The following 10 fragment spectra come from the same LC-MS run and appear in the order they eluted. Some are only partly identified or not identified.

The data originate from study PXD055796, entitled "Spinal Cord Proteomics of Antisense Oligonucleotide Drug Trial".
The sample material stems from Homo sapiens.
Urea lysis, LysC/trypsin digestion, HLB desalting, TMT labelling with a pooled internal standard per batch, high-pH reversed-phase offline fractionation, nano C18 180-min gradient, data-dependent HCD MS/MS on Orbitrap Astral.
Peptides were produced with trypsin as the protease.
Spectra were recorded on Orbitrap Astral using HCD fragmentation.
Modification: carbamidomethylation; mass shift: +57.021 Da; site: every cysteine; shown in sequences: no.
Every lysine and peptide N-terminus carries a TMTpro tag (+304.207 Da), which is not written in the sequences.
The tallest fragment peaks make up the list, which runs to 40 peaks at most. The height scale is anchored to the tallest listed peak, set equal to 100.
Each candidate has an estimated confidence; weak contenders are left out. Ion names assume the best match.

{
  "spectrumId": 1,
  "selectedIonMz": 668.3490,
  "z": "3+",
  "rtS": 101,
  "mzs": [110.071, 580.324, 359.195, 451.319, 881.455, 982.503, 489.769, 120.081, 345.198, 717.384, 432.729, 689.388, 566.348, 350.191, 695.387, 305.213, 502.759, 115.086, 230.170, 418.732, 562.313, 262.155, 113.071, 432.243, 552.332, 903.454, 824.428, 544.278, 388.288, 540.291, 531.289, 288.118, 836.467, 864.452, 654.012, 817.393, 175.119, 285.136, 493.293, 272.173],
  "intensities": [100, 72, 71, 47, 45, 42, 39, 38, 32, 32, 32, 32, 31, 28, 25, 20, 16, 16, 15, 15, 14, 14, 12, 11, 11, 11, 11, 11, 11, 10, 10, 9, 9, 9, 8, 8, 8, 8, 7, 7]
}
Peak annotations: 451.319 is y1, 566.348 is y2, 695.387 is y3, 824.428 is y4, 881.455 is y5, 982.503 is y6, 493.293 is b2, 580.324 is b3, 717.384 is b4, 359.195 is b4++, 864.452 is b5, 432.729 is b5++, 562.313 is b3-H2O, 350.191 is b4-H2O++, 552.332 is a3, 689.388 is a4, 285.136 is internal-HF, 288.118 is internal-TGE, 110.071 is imm. H, 120.081 is imm. F, 305.213 is cleaved tag
Interpretation: STSHFRTGEEDK selected as M+1
Estimated confidence: fairly high
Share of listed intensity explained: 72%
Bonds covered: 10 of 11
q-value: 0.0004
Order taken from the database: S1-T2

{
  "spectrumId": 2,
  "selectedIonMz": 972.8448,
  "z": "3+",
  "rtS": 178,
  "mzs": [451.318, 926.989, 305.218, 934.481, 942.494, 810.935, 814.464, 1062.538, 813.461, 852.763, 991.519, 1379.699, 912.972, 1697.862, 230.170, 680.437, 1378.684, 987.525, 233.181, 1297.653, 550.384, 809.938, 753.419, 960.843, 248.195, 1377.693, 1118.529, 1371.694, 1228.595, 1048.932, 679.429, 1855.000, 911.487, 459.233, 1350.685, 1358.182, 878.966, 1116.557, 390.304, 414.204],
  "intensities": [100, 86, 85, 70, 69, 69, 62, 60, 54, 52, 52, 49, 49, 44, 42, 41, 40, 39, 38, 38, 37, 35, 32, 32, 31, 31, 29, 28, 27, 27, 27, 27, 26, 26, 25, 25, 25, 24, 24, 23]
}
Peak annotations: 813.461 is y8, 942.494 is y9, 809.938 is y12++, 926.989 is y14++, 934.481 is b6, 991.519 is b7, 1062.538 is b8, 390.304 is a1, 911.487 is internal-PHKED, 814.464 is y8 isotope
Interpretation: IGNTEDGAPHKEDEPSVGQVAR selected as M+2
Estimated confidence: fairly high
Share of listed intensity explained: 32%
Bonds covered: 6 of 21
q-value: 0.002
Order taken from the database: I1-D6, P9-H10, K11-D13, P15-R22

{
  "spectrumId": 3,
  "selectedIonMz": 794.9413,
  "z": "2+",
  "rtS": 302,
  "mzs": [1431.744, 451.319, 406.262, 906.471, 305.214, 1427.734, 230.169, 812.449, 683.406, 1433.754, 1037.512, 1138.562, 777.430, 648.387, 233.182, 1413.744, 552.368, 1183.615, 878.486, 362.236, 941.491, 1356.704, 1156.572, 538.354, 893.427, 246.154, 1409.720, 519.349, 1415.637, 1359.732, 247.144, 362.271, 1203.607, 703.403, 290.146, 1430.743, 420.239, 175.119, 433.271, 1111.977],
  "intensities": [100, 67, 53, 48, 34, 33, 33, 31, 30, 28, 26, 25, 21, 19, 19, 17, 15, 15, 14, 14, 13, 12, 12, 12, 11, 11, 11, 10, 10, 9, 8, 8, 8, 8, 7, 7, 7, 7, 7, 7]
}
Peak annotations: 451.319 is y1, 552.368 is y2, 683.406 is y3, 812.449 is y4, 941.491 is y5, 1183.615 is y7, 406.262 is b1, 519.349 is b2, 648.387 is b3, 777.430 is b4, 906.471 is b5, 1037.512 is b6, 1138.562 is b7, 305.214 is cleaved tag
Interpretation: TLEEEMTK
Estimated confidence: high
Share of listed intensity explained: 49%
Bonds covered: 7 of 7
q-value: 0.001
Order taken from the database: none

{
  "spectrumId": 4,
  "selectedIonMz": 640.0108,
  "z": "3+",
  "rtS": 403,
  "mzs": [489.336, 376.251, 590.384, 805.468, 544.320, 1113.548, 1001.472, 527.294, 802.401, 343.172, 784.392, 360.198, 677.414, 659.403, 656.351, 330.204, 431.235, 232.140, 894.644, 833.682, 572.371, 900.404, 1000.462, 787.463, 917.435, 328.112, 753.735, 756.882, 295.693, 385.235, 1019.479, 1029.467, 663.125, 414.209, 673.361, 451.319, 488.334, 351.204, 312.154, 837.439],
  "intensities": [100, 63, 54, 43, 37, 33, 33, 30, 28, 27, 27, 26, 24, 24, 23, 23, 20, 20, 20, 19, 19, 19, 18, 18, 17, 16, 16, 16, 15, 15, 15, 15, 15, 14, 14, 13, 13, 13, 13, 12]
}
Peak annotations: 232.140 is y2, 360.198 is y3, 431.235 is y4, 544.320 is y5, 673.361 is y6, 802.401 is y7, 917.435 is y8, 1000.462 is y9, 1113.548 is y10, 376.251 is b1, 489.336 is b2, 590.384 is b3, 677.414 is b4, 805.468 is b5, 343.172 is y3-NH3, 414.209 is y4-NH3, 527.294 is y5-NH3, 784.392 is y7-H2O, 900.404 is y8-NH3, 572.371 is b3-H2O, 659.403 is b4-H2O, 787.463 is b5-H2O, 312.154 is internal-LT(-h2o)D, 328.112 is internal-T(-h2o)DE
Interpretation: ALTSQLT(-h2o)DEELAQGR
Estimated confidence: fairly high
Share of listed intensity explained: 72%
Bonds covered: 13 of 14
Order taken from the database: G14-R15

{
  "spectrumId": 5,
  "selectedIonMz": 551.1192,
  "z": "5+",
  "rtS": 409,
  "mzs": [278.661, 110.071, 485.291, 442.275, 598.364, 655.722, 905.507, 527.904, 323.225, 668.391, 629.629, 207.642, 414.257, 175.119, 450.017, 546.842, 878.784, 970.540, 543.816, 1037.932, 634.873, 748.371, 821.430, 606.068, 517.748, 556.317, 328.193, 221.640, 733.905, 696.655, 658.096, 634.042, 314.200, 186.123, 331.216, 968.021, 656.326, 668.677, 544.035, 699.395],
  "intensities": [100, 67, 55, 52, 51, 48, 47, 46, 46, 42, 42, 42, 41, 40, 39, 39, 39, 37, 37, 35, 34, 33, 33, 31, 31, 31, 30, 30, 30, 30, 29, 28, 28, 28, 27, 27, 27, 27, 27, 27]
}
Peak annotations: -
Interpretation: none found

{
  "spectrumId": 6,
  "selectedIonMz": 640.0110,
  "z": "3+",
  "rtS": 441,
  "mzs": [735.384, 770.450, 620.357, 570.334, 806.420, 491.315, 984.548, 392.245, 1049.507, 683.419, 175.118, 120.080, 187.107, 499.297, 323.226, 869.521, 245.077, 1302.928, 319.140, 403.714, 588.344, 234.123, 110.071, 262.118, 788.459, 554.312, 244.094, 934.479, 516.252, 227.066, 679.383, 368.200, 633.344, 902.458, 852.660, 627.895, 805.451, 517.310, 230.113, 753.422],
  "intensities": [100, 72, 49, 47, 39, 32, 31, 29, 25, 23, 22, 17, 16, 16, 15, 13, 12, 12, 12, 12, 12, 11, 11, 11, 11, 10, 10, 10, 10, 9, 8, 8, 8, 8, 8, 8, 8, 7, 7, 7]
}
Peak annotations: 175.118 is y1, 499.297 is y4, 570.334 is y5, 683.419 is y6, 770.450 is y7, 869.521 is y8, 984.548 is y9, 392.245 is b1, 491.315 is b2, 620.357 is b3, 735.384 is b4, 806.420 is b5, 934.479 is b6, 1049.507 is b7, 368.200 is y3-H2O, 753.422 is y7-NH3, 187.107 is internal-VS, 227.066 is internal-ED-H2O, 244.094 is internal-QD, 245.077 is internal-ED
Interpretation: SVEDAQDVSLALT(-h2o)QR
Estimated confidence: fairly high
Share of listed intensity explained: 73%
Bonds covered: 12 of 14
Order taken from the database: L12-Q14

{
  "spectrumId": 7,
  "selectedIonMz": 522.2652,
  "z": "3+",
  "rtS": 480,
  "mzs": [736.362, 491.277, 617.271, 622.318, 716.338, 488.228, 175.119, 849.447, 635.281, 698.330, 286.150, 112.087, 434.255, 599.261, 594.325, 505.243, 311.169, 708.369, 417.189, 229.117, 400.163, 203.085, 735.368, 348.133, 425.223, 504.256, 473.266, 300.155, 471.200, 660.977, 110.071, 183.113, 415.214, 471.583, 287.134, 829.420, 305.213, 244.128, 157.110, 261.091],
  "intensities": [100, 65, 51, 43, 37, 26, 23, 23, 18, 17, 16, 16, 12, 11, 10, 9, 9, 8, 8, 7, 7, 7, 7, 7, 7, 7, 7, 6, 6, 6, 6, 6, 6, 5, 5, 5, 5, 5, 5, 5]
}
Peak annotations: 175.119 is y1, 286.150 is y2, 417.189 is y3, 488.228 is y4, 617.271 is y5, 716.338 is y6, 829.420 is y7, 415.214 is y7++, 434.255 is b1, 491.277 is b2, 622.318 is b3, 736.362 is b4, 849.447 is b5, 157.110 is y1-H2O, 400.163 is y3-NH3, 471.200 is y4-NH3, 599.261 is y5-H2O, 698.330 is y6-H2O, 473.266 is b2-H2O, 594.325 is a3, 708.369 is a4, 203.085 is internal-AM, 229.117 is internal-VE, 300.155 is internal-VEA, 112.087 is imm. R-NH3, 305.213 is cleaved tag
Interpretation: EGMNIVEAME(-h2o)R
Estimated confidence: fairly high
Share of listed intensity explained: 84%
Bonds covered: 10 of 10
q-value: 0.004
Order taken from the database: none

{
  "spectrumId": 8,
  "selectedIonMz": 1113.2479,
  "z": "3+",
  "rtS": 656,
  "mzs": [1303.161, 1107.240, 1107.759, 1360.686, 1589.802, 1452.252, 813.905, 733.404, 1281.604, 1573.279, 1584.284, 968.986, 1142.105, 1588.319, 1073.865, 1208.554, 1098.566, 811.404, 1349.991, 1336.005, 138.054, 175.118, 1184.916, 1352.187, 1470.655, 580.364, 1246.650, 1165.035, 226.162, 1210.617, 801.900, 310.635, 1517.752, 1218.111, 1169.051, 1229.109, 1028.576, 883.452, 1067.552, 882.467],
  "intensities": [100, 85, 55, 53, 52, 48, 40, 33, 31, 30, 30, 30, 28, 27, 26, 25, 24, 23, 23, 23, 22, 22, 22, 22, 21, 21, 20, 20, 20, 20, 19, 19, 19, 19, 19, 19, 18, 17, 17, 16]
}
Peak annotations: 175.118 is y1, 1281.604 is y11, 968.986 is y17++, 1452.252 is y27++, 733.404 is b4, 1028.576 is b17++, 1573.279 is b27-NH3++, 1107.240 is parent-NH3+++
Interpretation: EALDLGITGPEGIEISRPEELEAEATHR selected as M+1
Estimated confidence: low

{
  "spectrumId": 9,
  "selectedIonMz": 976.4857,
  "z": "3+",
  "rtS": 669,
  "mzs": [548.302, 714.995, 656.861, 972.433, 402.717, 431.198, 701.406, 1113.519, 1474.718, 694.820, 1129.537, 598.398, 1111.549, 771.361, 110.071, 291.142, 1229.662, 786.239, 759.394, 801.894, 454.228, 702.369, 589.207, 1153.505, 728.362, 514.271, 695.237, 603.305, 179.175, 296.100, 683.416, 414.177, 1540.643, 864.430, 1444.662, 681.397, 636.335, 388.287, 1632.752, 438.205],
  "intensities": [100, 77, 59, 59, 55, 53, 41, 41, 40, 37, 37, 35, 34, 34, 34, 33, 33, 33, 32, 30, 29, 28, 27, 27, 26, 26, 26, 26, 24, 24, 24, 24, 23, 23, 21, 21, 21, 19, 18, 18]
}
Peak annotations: 598.398 is y2, 1632.752 is y10, 1113.519 is y15++, 548.302 is b2, 702.369 is b4, 728.362 is b10++, 972.433 is b14++, 110.071 is imm. H
Interpretation: QDPGTELLHCEN(deam)EDLICFK
Estimated confidence: very low

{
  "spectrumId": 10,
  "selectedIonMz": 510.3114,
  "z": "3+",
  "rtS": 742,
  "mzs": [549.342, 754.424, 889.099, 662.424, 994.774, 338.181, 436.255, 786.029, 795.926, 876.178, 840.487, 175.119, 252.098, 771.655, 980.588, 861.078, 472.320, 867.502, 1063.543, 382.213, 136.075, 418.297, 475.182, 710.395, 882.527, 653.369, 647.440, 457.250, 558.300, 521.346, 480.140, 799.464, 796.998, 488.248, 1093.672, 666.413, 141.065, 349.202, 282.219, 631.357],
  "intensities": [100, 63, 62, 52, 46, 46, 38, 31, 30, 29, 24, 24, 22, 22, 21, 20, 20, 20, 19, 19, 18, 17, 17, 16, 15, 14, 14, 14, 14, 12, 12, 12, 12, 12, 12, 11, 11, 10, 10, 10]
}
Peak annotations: 175.119 is y1, 457.250 is y4, 558.300 is y5, 754.424 is y7, 867.502 is y8, 980.588 is y9, 1093.672 is y10, 436.255 is b1, 549.342 is b2, 662.424 is b3, 653.369 is y6-H2O, 521.346 is a2
Interpretation: MILLT(-h2o)LTGQPR
Estimated confidence: low
Could also be: MILLTLT(-h2o)GQPR (very low)
The site of the modification is ambiguous.